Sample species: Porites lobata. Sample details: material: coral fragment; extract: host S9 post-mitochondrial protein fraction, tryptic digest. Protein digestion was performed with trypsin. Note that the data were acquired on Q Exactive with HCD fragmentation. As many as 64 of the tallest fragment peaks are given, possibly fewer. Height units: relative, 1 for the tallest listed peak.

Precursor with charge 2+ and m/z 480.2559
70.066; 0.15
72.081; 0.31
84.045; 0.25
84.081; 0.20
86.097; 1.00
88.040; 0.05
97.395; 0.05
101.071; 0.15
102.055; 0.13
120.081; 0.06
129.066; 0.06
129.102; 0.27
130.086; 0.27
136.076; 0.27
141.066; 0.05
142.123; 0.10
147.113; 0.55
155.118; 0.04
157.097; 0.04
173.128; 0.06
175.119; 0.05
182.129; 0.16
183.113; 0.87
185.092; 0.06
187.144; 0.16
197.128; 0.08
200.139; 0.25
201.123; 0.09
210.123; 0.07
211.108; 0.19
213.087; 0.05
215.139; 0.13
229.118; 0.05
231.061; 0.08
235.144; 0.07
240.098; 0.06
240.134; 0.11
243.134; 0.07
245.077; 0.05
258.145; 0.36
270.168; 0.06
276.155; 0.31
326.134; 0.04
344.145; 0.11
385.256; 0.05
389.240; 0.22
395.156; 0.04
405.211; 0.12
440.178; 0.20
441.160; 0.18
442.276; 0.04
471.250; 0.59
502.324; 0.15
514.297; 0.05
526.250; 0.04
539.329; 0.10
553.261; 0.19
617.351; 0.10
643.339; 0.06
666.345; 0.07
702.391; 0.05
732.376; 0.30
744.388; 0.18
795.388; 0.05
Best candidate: QVDDIIEK (99%)
Modified residues: none
Formula: C41H70N10O16
Mass error: +0.1 ppm
Intensity explained: 67%
Cleavages seen: 6 of 7
Protein match: NADP-dependent oxidoreductase domain-containing protein (PLOB_00034679, A0ABN8P1L6)
Protein positions: 164-171
Species: Porites lobata
Measured neutral mass: 958.497 Da
Fragment annotation:
m/z 86.10: Imm-L/I
m/z 471.25: precursor-18(2+)
m/z 147.11: y1
m/z 258.15: y2-18
m/z 276.16: y2
m/z 72.08: Imm-V
m/z 732.38: y6
m/z 129.10: y1-18
m/z 130.09: y1-17
m/z 84.05: Imm-E-18
m/z 200.14: a2
m/z 389.24: y3
m/z 440.18: b4-18
m/z 84.08: Imm-K-17
m/z 211.11: b2-17
m/z 553.26: b5-18
m/z 441.16: b4-17
m/z 101.07: a1
m/z 502.32: y4
m/z 102.06: Imm-E
m/z 215.14: int. IE-28
m/z 344.15: int. DDI
m/z 617.35: y5
m/z 201.12: int. DI-28
m/z 231.06: int. DD
m/z 210.12: b2-18
m/z 666.35: b6-18
m/z 243.13: int. IE
m/z 229.12: int. DI
m/z 795.39: b7-18
m/z 88.04: Imm-D
m/z 326.13: b3-17